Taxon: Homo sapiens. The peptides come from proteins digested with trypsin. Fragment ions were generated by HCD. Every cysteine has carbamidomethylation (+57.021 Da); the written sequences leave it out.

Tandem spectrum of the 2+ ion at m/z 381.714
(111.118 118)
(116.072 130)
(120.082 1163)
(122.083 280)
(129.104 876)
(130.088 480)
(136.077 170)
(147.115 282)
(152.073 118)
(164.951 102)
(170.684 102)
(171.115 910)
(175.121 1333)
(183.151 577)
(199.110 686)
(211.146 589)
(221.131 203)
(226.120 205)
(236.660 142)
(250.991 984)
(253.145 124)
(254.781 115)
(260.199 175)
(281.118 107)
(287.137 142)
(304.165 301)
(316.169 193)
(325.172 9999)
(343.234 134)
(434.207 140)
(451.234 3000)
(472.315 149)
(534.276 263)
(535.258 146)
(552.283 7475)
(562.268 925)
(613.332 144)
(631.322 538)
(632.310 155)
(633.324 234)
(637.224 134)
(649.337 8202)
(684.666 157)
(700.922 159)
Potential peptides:
1. IPTFER, 99%
Chemical formula: C35H55N9O10; Matched intensity: 84%; Backbone bonds with an ion: 5 of 5; Protein match: V-type proton ATPase 116 kDa subunit a 1 (ATP6V0A1, Q93050); Position in protein: 180-185; Measured neutral mass: 761.413 Da; Order taken from the database: none
Identified fragments:
- 120.08: Imm-F
- 171.12: internal PT-CO
- 175.12: y(1)
- 183.15: a(2)
- 199.11: internal PT
- 211.15: b(2)
- 287.14: y(2)-NH3
- 304.17: y(2)
- 316.17: y(5)-H2O++
- 325.17: y(5)++
- 434.21: y(3)-NH3
- 451.23: y(3)
- 534.28: y(4)-H2O
- 535.26: y(4)-NH3
- 552.28: y(4)
- 631.32: y(5)-H2O
- 632.31: y(5)-NH3
- 649.34: y(5)